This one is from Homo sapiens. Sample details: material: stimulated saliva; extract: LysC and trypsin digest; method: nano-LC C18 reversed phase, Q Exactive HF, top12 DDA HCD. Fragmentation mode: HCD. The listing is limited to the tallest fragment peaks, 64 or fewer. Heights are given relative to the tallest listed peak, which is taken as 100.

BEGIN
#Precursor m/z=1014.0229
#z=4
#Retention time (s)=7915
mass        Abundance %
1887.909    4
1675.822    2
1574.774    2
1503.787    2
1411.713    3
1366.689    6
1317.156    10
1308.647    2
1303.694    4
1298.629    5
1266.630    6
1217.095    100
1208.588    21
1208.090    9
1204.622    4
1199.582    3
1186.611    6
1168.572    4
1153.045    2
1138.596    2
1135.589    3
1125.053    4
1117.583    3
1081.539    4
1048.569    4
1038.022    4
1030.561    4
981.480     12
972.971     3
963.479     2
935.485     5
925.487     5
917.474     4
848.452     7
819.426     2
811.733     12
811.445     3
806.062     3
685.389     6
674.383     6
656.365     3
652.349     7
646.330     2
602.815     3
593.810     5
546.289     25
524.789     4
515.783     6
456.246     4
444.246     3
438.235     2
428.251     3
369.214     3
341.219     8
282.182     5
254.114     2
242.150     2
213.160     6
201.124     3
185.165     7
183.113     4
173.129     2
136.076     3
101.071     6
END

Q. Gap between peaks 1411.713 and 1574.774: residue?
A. The match is tyrosine (Y): gap 163.061, residue mass 163.063.

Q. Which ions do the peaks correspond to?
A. 1217.095 = y22++ | 546.289 = y5 | 1208.588 = y22-NH3++ | 981.480 = y17++ | 811.733 = y22+++ | 1317.156 = y24++ | 1208.090 = y22-H2O++ | 341.219 = b3 | 185.165 = a2 | 848.452 = b8 | 674.383 = y6 | 1366.689 = y25++ | 213.160 = b2 | 1266.630 = y23++ | 685.389 = b7 | 101.071 = imm(Q) | 1298.629 = y11 | 935.485 = b9 | 925.487 = y8 | 1204.622 = b12-H2O | 183.113 = SL-H2O internal | 1168.572 = y21++ | 1125.053 = y20++ | 1081.539 = y19++ | 917.474 = b9-H2O | 1038.022 = y18++ | 1887.909 = y16-NH3 | 1030.561 = b10-H2O | 1048.569 = b10 | 1303.694 = b13-H2O | 136.076 = imm(Y) | 428.251 = b4 | 1117.583 = b11-H2O | 811.445 = y7 | 972.971 = y17-NH3++ | 201.124 = SL internal | 1411.713 = y12 | 173.129 = SL-CO internal | 1574.774 = y13 | 1138.596 = y10 | 242.150 = LQ internal | 1675.822 = y14 | 1308.647 = y24-NH3++

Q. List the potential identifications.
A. VLQSSGLYSLSSVVTVPSSSLGTQTYIC(+57.02)NVNHKPSNTK
Assignment confidence: very high

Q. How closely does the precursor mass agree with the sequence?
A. We calculate m/z 1014.0204, so the error is +2.5 ppm.